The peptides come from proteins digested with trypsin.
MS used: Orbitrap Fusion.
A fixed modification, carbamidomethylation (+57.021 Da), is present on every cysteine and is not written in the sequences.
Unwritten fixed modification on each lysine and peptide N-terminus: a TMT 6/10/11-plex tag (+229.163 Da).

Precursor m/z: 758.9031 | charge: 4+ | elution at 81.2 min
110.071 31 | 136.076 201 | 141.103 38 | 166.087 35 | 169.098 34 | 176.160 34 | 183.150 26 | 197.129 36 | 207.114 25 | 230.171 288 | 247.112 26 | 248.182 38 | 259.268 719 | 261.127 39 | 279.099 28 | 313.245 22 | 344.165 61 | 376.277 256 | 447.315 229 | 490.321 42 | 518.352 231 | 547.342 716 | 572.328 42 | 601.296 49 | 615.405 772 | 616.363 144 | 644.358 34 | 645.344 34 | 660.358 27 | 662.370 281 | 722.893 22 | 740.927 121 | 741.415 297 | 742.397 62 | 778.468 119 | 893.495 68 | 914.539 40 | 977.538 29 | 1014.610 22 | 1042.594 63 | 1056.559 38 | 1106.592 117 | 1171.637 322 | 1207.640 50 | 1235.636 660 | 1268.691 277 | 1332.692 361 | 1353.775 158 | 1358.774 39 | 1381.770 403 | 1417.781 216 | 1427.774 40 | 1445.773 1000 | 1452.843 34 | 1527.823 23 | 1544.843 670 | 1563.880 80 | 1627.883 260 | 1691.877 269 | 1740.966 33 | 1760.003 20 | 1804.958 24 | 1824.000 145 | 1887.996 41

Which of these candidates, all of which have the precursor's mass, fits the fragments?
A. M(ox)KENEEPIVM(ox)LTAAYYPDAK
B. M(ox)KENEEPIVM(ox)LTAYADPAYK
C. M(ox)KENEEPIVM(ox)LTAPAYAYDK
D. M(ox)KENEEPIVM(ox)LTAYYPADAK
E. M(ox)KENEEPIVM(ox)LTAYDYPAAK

Which one? E, M(ox)KENEEPIVM(ox)LTAYDYPAAK. Ion types: b and y; matched: 11 for A, 11 for B, 10 for C, 12 for D and 14 for E.

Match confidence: 0.99
Ions assigned: y1 +K 376.28 | y2 +A 447.32 | y3 +A 518.35 | y4 +P 615.41 | y5 +Y 778.47 | y6 +D 893.50 | y7 +Y 1056.56 | b5 1106.59 | b6 +E 1235.64 | b7 +P 1332.69 | b8 +I 1445.77 | b9 +V 1544.84 | b10 +M(ox) 1691.88 | b11 +L 1804.96 | b5-CH4SO 1042.59 | b6-CH4SO 1171.64 | b7-CH4SO 1268.69 | b8-CH4SO 1381.77 | b8-H2O 1427.77 | b9-NH3 1527.82 | b10-CH4SO 1627.88 | b11-CH4SO 1740.97 | b12-H2O 1888.00 | a6 1207.64 | a8 1417.78 | PA-CO internal 141.10 | PA internal 169.10 | VM(ox) internal 247.11 | M(ox)L internal 261.13 | YD internal 279.10 | Imm-Y 136.08 | cleaved tag 230.17